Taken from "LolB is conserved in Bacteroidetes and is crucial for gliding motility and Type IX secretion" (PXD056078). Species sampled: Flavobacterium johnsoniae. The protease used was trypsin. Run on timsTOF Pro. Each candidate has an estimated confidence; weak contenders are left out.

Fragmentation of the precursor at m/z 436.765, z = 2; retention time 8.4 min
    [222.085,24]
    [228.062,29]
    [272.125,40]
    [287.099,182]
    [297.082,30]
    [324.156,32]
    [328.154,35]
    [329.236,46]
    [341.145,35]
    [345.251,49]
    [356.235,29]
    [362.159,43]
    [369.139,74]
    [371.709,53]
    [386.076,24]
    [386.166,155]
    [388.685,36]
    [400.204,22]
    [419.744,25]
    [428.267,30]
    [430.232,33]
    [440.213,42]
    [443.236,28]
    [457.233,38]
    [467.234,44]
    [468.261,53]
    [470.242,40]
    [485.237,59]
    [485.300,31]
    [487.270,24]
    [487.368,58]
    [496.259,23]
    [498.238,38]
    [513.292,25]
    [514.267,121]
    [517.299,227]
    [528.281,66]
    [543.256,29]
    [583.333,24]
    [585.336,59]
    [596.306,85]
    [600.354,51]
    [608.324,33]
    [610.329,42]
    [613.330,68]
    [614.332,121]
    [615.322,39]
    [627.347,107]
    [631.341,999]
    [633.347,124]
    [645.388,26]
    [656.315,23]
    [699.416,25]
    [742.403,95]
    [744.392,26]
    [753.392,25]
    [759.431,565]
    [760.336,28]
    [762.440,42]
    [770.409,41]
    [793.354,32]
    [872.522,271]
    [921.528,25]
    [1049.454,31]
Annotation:
345.251,y3
517.299,y5
631.341,y6
759.431,y7
356.235,b3
528.281,b5
627.347,b6
613.330,y6-H2O
742.403,y7-NH3
371.709,y7-NH3 2+
610.329,b6-NH3
872.522,precursor
272.125,int GDV
287.099,int NGD
386.166,int NGDV
Proposed sequence: IKNGDVVK
Confidence in the match: firm
Other contenders: -
PTMs: none
Formula: C38H69N11O12
Calculated mass: 871.5127 Da
Intensity explained: 59%
Bonds covered: 5 of 7
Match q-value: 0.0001
Protein match: Protein SCO1/2 (SAMN05444388_101251, A0A1M5G4L4)
Observed mass: 871.515 Da
Residues the ladder does not order: G4-D5, V7-K8